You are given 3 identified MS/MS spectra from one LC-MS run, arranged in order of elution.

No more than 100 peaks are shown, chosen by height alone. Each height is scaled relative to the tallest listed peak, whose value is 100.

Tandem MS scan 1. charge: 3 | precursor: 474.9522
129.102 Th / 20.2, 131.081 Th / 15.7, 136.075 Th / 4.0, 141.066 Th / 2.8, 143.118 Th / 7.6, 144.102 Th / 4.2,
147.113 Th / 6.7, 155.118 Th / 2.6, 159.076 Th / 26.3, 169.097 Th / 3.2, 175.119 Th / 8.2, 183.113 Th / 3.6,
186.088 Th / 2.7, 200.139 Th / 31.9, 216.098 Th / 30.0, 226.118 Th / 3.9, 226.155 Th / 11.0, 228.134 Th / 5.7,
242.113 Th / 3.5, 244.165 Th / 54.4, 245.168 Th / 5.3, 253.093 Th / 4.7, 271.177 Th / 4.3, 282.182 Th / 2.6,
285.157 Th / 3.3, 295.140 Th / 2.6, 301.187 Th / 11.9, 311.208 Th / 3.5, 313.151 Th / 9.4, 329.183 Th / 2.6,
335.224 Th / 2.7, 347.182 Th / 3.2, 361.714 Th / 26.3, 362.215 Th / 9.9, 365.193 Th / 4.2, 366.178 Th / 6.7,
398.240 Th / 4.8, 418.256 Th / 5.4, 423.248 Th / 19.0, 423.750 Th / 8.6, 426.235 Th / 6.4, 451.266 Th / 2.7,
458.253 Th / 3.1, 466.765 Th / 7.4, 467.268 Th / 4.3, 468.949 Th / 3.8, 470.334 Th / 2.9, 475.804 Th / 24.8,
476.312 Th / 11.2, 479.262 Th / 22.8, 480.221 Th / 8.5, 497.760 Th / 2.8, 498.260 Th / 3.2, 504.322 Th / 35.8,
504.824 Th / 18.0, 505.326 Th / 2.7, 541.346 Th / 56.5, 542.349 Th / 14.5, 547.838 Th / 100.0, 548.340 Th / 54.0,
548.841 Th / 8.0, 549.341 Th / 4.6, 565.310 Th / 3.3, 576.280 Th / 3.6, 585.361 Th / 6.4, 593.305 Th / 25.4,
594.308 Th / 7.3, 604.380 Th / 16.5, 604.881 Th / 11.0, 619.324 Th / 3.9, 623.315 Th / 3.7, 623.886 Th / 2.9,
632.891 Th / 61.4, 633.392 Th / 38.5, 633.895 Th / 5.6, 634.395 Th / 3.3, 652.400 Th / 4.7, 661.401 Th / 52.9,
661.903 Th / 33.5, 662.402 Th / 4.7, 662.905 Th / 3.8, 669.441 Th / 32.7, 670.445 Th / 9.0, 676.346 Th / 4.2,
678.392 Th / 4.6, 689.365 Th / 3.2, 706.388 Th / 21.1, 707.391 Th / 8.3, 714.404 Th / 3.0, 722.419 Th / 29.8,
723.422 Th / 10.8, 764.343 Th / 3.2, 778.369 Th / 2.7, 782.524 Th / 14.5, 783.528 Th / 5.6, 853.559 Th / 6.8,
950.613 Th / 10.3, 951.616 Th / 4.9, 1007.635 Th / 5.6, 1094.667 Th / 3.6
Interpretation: TGGLSGPAIKPVAVR [99%]
Elemental formula: C63H111N19O18
Monoisotopic mass: 1421.8354 Da
Matched intensity: 61%
Backbone bonds with an ion: 11 of 14
Annotation: a2 at 131.081; b2-H2O at 141.066; b2 at 159.076; int(PA) at 169.097; y1 at 175.119; b3 at 216.098; int(GPA) at 226.118; int(KP) at 226.155; int(SGP) at 242.113; y5^2 at 271.177; int(PAI) at 282.182; a4 at 301.187; int(SGPA) at 313.151; b4 at 329.183; y6^2 at 335.224; parent-H2O^3 at 468.949; y10^2 at 504.322; y10^2 13C at 504.824; y10^2 13C2 at 505.326; y5 at 541.346; y5 13C at 542.349; y11^2 at 547.838; y11^2 13C at 548.340; y11^2 13C2 at 548.841; y11^2 13C3 at 549.341; y12^2 at 604.380; y12^2 13C at 604.881; b8-H2O at 623.315; y13-H2O^2 at 623.886; y13^2 at 632.891; y13^2 13C at 633.392; y13^2 13C2 at 633.895; y13^2 13C3 at 634.395; y14-H2O^2 at 652.400; y14^2 at 661.401; y14^2 13C at 661.903; y14^2 13C2 at 662.402; y14^2 13C3 at 662.905; y6 at 669.441; y6 13C at 670.445; y7 at 782.524; y7 13C at 783.528; y8 at 853.559; y9 at 950.613; y9 13C at 951.616; y10 at 1007.635; y11 at 1094.667
Looks chimeric with: NIHDLIPK (2+, m/z 475.28): y1 at 147.113; b2 at 228.134; y2 at 244.165; b3 at 365.193; y4 at 470.334; b4 at 480.221; y5 at 585.361; b5 at 593.305; b6 at 706.388; y6 at 722.419

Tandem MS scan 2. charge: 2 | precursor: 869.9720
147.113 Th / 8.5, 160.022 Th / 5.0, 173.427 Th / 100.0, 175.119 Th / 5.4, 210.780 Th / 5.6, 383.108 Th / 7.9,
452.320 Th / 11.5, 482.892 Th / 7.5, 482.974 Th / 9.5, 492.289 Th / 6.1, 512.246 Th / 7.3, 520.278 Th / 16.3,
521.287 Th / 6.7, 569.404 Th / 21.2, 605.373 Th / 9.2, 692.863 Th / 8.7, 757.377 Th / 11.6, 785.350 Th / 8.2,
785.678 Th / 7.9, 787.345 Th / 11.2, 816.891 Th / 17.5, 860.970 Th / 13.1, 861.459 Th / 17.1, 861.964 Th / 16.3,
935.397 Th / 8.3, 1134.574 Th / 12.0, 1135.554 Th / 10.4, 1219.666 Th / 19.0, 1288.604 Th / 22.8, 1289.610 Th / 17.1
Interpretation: LLQHLKEVEEPFEK [90%]
Elemental formula: C80H127N19O24
Monoisotopic mass: 1737.9301 Da
Matched intensity: 29%
Backbone bonds with an ion: 5 of 13
Annotation: y1 at 147.113; b4 at 492.289; y4 at 520.278; b5 at 605.373; y11^2 at 692.863; parent-H2O^2 at 860.970; parent-NH3^2 at 861.459; parent-NH3^2 13C at 861.964; y9 at 1134.574; b10 at 1219.666

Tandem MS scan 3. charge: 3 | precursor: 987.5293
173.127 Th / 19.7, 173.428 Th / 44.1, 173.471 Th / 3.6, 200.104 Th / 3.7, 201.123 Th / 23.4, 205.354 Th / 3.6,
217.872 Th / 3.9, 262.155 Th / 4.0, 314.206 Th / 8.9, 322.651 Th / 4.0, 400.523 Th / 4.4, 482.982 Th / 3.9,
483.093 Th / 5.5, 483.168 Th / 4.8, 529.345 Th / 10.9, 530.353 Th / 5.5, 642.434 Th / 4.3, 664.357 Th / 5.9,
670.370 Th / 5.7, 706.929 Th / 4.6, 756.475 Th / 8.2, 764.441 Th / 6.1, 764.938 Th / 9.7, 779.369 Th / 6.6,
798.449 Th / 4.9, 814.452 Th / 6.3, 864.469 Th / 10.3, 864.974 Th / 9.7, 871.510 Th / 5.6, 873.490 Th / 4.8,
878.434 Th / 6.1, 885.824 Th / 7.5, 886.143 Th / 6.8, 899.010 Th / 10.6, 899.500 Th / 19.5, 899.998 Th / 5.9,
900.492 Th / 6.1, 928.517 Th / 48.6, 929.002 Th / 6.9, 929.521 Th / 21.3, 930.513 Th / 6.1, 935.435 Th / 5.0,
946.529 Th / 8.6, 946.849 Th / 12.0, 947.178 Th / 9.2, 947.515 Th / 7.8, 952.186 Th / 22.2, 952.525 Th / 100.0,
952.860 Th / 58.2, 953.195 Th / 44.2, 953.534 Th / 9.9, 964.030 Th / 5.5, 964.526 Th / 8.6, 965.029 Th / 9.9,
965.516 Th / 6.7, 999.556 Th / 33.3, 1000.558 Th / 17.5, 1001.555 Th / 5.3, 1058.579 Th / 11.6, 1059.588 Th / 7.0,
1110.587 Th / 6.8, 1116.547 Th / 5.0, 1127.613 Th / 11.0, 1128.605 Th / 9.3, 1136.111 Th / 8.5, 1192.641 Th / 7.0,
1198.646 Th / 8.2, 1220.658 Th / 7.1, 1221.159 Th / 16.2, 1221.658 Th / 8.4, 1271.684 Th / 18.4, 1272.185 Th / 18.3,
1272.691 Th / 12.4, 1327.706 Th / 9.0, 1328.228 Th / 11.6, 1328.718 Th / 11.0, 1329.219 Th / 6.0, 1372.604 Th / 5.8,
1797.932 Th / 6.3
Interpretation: TVITGIEM[+15.9949]FRKLLDEAQAGDNIGALLR [90%]
Elemental formula: C129H218N36O41S
Monoisotopic mass: 2959.5801 Da
Matched intensity: 29%
Backbone bonds with an ion: 12 of 26
Annotation: a2 at 173.127; b2 at 201.123; b3 at 314.206; y5 at 529.345; y5 13C at 530.353; y6 at 642.434; y13^2 at 664.357; y7 at 756.475; y8 at 871.510; y17^2 at 899.010; y9 at 928.517; y9 13C at 929.521; y10 at 999.556; y10 13C at 1000.558; y10 13C2 at 1001.555; y11-NH3 at 1110.587; y11 at 1127.613; y12 at 1198.646; y13 at 1327.706; y13 13C at 1328.718

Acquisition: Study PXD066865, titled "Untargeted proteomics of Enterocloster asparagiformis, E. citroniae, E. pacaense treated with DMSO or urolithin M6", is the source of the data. Anaerobic cultures treated 4 h with 50 µM urolithin M6 or DMSO; cells pelleted, PBS-washed, sonicated in Tris/NaCl lysis buffer with protease inhibitors; soluble proteins analysed by untargeted LC-MS/MS on an Orbitrap Fusion. Recorded for this sample: material: cell lysate; treatment: vehicle (DMSO); time: 4 h. Cleaved with trypsin. Data were collected on Orbitrap Fusion.